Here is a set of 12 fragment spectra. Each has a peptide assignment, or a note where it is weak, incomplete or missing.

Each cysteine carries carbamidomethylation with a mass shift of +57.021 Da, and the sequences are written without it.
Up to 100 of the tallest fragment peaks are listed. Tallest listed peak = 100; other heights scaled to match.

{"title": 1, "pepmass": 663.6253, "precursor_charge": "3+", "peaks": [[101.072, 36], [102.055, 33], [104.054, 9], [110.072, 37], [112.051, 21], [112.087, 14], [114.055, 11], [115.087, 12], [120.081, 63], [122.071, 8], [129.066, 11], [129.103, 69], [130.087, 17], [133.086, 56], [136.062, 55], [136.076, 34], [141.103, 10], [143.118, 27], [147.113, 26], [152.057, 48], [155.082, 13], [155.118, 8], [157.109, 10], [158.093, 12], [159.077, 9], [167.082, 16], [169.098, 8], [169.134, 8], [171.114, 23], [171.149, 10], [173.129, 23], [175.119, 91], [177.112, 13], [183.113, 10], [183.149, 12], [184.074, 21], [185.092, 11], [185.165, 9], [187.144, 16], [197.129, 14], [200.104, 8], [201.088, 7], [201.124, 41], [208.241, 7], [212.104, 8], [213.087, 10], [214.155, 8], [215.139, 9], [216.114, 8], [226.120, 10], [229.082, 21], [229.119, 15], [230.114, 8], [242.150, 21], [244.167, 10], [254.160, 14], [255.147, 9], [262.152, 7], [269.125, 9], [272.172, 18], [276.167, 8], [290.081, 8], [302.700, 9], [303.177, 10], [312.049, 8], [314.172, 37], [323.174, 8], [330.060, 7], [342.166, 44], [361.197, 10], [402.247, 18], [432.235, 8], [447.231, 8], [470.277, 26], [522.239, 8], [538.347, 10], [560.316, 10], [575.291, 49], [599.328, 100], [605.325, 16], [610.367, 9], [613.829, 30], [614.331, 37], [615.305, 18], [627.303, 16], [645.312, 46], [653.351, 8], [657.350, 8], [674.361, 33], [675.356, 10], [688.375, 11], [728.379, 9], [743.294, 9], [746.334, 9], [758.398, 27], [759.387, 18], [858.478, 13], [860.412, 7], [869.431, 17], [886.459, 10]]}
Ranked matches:
1. CETTLSEAET[Phospho]LVGQQSR (doubtful)
2. CETT[Phospho]LSEAETLVGQQSR (doubtful)
3. CETTLS[Phospho]EAETLVGQQSR (doubtful)
4. CET[Phospho]TLSEAETLVGQQSR (doubtful)
Ion assignments, taking the likeliest candidate:
m/z 175.119: y1
m/z 575.291: y5
m/z 101.072: immonium Q
m/z 102.055: immonium E
m/z 674.361: y6
m/z 112.087: immonium R-NH3
m/z 158.093: y1-NH3
m/z 157.109: y1-H2O
m/z 290.081: b2
m/z 262.152: y2

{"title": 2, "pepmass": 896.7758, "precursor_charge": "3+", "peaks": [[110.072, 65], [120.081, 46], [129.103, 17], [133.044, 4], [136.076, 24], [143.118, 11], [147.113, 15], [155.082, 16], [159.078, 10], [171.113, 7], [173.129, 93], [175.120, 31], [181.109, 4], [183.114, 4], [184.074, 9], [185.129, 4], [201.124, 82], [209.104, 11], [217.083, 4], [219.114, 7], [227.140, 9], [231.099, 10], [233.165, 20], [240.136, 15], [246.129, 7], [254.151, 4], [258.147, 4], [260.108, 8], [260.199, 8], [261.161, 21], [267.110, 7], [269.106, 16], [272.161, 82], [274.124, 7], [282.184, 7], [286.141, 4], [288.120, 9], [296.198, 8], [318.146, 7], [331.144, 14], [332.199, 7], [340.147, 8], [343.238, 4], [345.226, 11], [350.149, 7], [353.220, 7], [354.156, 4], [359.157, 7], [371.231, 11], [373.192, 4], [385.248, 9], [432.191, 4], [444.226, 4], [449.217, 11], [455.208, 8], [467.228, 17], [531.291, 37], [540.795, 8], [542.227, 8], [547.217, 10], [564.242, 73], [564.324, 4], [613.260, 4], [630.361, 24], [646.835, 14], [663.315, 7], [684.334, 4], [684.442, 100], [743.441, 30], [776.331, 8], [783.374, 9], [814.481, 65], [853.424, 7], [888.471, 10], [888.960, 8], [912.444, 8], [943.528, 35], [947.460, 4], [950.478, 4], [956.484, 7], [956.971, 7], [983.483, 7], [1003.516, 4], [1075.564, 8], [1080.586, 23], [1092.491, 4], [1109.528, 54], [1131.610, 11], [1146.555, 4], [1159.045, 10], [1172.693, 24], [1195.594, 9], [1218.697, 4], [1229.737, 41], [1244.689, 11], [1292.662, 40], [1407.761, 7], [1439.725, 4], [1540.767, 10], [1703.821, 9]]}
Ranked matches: not identified

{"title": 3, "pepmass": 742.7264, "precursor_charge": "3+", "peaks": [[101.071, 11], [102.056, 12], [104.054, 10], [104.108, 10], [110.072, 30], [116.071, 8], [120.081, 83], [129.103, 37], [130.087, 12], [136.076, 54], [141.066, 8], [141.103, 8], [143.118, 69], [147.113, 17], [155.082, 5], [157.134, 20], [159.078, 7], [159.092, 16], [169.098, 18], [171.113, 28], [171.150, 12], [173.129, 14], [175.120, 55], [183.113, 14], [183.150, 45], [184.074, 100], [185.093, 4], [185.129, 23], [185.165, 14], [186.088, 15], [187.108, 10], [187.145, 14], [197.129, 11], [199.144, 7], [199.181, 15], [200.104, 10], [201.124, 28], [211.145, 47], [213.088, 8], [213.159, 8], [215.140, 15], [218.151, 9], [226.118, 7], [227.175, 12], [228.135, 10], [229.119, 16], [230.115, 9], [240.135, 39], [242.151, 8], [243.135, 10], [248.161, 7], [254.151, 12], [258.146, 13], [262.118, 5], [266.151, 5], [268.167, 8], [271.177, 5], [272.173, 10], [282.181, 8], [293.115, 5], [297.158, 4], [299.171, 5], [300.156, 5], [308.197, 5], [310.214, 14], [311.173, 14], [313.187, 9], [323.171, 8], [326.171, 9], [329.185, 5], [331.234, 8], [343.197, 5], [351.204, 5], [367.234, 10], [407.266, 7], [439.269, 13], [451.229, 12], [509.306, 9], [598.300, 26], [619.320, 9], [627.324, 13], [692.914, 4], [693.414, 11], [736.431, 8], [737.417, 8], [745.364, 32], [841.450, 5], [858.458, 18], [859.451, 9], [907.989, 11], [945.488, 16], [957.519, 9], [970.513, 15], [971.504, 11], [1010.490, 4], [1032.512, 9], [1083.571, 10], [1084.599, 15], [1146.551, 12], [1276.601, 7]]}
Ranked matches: unidentified

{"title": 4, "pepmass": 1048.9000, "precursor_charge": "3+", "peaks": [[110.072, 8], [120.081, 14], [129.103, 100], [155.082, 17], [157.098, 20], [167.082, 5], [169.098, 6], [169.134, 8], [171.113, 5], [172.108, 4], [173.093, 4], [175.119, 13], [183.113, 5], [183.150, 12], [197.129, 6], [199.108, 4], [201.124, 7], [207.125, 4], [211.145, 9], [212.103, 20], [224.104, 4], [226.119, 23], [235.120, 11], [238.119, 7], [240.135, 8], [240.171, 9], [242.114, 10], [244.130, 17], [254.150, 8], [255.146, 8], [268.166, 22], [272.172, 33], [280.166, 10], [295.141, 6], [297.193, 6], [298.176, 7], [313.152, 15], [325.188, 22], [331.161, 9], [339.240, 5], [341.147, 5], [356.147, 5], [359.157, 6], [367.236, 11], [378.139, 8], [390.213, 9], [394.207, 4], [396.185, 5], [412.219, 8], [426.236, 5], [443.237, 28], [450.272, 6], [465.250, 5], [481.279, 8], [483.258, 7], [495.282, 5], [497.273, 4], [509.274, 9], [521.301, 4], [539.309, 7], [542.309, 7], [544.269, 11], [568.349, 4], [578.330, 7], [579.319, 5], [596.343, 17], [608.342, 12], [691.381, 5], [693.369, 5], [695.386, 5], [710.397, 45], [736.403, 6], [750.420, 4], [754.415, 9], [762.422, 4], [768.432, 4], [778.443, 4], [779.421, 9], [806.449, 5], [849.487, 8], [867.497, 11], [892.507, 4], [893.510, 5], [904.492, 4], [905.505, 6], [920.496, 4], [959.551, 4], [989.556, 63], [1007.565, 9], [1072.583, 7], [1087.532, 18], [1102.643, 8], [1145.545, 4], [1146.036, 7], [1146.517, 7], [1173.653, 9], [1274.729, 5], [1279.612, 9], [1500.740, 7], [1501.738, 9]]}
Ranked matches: unidentified

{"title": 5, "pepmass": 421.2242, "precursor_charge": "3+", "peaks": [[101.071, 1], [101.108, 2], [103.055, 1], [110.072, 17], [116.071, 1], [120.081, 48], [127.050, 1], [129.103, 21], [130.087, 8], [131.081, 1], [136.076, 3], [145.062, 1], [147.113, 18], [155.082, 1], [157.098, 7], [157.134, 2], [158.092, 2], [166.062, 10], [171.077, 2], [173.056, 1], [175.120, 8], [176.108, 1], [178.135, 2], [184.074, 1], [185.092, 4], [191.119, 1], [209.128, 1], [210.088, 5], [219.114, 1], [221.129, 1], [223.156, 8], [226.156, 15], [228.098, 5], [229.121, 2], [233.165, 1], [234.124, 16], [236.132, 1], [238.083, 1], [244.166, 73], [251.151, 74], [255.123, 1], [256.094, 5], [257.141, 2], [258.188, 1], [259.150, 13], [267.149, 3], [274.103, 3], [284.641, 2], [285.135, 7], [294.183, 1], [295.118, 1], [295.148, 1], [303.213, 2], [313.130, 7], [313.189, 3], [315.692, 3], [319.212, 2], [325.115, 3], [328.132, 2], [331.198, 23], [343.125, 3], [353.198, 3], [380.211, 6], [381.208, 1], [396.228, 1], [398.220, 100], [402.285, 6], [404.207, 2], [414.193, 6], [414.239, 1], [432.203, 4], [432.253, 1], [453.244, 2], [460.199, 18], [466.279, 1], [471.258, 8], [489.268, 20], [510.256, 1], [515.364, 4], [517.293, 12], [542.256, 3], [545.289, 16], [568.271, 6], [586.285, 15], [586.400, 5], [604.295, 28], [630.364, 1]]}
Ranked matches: unknown

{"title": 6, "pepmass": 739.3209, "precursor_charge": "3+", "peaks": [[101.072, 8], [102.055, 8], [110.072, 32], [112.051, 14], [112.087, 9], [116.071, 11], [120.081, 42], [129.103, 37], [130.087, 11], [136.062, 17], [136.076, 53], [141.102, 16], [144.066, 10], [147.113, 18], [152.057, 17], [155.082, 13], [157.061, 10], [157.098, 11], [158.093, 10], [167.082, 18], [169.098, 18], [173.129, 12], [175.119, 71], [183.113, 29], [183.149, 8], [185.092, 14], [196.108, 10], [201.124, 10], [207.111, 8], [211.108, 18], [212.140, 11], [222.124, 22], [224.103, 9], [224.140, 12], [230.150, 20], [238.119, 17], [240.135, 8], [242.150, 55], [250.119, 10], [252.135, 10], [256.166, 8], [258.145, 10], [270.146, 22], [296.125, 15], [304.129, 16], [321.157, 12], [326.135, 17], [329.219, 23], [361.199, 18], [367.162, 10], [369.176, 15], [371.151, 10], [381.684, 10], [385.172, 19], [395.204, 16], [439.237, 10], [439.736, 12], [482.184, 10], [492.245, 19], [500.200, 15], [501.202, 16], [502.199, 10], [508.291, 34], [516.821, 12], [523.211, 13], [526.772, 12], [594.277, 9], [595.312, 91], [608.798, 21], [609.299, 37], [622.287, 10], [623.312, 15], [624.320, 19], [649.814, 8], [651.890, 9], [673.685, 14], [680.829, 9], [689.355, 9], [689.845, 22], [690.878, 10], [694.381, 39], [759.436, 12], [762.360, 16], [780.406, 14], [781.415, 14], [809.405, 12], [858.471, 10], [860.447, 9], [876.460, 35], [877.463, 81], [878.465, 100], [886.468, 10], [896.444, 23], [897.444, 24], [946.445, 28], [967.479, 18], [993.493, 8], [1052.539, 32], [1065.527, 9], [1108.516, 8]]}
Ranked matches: not identified

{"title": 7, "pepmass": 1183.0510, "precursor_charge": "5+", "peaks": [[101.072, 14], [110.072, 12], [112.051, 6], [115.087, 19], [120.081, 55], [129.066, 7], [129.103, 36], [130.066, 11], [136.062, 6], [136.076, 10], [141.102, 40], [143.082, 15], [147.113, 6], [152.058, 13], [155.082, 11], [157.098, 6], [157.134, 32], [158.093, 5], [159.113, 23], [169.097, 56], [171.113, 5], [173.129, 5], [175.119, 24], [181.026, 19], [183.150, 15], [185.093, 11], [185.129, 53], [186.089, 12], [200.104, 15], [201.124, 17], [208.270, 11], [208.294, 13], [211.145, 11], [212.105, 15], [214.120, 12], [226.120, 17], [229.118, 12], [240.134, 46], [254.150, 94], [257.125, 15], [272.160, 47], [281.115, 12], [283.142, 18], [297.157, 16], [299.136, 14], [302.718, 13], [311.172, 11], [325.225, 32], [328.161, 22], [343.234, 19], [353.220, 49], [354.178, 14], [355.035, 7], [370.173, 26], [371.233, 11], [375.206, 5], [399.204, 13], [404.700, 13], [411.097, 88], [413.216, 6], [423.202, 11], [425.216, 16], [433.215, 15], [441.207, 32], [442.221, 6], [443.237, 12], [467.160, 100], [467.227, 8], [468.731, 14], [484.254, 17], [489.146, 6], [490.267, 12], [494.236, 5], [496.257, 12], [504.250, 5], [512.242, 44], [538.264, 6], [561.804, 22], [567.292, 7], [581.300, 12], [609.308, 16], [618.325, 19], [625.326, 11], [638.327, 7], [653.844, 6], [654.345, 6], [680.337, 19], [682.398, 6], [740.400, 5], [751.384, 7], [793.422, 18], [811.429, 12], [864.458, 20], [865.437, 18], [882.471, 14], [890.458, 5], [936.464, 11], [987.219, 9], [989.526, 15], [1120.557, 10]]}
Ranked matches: not identified

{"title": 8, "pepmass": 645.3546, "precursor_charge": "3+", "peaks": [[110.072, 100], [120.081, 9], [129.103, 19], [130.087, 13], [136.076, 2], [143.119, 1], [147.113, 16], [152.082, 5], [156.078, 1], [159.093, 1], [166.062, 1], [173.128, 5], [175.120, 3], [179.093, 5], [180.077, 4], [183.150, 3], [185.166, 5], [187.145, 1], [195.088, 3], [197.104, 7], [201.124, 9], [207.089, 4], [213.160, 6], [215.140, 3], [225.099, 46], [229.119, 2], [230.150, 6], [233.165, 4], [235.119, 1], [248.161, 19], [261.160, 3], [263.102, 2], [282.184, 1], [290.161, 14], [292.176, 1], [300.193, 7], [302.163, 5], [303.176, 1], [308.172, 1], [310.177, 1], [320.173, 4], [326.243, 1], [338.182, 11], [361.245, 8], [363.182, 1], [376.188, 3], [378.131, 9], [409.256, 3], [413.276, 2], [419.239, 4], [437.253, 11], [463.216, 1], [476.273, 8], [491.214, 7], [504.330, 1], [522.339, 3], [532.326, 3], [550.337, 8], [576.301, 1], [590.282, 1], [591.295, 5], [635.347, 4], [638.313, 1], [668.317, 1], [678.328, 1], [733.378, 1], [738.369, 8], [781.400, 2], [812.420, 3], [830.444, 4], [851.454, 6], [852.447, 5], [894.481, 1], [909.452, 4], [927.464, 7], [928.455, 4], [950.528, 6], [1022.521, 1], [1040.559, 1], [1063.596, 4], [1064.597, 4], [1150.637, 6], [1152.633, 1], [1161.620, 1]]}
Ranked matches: unknown

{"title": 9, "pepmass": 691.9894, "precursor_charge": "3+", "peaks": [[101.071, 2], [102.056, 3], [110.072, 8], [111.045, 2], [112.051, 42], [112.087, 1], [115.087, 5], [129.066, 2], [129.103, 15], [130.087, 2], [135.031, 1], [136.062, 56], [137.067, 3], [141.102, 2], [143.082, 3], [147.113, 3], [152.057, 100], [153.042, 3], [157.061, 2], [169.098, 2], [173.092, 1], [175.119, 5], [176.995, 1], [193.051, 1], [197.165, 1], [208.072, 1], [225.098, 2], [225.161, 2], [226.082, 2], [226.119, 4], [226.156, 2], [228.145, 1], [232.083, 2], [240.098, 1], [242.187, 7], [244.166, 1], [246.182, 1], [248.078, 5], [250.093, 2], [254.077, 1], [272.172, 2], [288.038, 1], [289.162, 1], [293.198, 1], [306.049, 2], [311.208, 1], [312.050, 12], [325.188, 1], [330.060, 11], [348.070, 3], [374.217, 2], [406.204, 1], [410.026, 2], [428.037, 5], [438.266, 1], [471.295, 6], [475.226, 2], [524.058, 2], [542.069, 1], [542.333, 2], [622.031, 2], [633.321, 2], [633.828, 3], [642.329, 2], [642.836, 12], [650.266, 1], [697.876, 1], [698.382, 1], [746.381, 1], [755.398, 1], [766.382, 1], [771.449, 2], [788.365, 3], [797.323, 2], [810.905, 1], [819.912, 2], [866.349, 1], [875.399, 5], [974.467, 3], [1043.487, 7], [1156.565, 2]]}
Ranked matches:
1. RATAS[Phospho]TESSSSSATQAPQVK (doubtful)
2. RAT[Phospho]ASTESSSSSATQAPQVK (doubtful)
3. RATAST[Phospho]ESSSSSATQAPQVK (doubtful)
Ion assignments, taking the likeliest candidate:
m/z 129.103: y1-H2O
m/z 471.295: y4
m/z 147.113: y1
m/z 102.056: immonium E
m/z 101.071: immonium Q
m/z 542.333: y5
m/z 771.449: y7
m/z 797.323: b7
m/z 130.087: y1-NH3
m/z 228.145: b2
m/z 246.182: y2
m/z 650.266: b6-H2O
m/z 866.349: b8-H2O
m/z 112.087: immonium R-NH3

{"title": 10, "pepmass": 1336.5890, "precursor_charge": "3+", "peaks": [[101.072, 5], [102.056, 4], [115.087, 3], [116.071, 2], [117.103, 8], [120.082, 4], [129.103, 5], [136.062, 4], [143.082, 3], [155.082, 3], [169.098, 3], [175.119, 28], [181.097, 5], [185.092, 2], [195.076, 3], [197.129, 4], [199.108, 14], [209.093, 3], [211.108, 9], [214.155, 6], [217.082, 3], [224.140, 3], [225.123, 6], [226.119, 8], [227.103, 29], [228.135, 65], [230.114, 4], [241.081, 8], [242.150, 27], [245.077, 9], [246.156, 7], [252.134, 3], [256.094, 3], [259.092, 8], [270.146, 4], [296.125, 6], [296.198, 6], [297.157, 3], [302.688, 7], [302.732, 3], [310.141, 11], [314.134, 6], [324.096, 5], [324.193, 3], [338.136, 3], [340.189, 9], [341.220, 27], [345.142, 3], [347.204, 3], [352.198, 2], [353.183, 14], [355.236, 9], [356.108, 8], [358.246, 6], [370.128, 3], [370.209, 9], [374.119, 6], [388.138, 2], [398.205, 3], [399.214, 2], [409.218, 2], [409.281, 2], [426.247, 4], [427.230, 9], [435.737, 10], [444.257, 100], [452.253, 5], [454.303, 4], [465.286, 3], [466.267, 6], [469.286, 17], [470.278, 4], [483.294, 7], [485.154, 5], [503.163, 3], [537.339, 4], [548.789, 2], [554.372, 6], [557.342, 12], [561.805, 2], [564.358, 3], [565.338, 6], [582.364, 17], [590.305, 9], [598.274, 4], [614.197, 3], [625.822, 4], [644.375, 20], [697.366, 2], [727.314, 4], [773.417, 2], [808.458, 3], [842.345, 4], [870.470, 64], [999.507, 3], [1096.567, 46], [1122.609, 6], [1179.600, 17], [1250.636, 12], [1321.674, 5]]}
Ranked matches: no confident match

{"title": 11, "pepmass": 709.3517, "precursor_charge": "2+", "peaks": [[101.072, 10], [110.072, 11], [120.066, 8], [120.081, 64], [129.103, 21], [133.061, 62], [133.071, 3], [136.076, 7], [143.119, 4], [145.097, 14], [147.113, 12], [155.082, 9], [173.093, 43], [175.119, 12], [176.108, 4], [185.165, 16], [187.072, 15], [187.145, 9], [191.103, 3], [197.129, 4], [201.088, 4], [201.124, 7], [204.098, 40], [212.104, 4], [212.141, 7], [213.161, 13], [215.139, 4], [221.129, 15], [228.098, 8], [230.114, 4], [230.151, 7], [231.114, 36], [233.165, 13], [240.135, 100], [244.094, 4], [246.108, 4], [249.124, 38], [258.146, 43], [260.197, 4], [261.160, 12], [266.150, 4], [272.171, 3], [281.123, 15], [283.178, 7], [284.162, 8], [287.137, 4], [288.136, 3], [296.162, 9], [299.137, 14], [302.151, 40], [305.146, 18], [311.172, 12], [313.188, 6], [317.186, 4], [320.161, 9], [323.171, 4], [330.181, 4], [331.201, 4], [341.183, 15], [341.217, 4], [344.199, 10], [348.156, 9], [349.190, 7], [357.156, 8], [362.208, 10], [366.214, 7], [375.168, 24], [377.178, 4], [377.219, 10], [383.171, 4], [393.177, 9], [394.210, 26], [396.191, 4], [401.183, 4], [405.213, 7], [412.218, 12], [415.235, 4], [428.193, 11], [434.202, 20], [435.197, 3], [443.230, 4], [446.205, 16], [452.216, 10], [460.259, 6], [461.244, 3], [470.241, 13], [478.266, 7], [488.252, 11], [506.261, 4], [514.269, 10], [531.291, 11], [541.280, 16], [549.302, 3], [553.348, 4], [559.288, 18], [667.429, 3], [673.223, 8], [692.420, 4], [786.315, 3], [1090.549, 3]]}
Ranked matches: unidentified

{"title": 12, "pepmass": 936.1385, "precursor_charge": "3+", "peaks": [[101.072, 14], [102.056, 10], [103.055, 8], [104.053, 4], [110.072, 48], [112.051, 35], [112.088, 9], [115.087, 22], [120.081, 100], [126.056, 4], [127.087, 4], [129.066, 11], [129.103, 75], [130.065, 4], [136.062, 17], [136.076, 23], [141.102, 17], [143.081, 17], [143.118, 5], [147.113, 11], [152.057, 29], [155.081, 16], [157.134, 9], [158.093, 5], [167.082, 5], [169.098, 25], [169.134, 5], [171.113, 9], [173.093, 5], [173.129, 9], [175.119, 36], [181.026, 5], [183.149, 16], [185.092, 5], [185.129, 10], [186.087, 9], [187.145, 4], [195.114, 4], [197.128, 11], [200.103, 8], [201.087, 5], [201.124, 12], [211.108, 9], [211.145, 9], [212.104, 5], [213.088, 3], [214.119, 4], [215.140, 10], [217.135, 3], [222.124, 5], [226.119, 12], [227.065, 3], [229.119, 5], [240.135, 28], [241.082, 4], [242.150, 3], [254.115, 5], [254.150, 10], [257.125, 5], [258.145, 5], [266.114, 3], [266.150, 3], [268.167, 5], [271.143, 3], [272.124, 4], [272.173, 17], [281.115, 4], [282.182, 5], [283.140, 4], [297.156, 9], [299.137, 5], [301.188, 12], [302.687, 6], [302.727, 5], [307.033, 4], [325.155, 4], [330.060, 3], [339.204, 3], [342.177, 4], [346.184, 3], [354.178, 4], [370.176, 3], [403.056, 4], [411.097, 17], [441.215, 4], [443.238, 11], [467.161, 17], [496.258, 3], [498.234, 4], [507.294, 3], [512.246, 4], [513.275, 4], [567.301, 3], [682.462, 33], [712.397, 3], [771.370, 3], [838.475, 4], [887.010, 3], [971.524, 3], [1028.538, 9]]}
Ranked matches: unknown

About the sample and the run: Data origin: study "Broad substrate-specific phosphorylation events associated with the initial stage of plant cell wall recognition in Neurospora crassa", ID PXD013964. Biological source: Neurospora crassa. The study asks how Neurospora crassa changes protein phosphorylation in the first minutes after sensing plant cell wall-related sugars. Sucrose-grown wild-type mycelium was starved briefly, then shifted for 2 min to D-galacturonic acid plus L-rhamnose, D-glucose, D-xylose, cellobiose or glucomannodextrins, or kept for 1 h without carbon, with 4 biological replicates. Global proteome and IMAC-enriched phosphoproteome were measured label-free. enzyme=trypsin. Acquisition instrument: Q Exactive.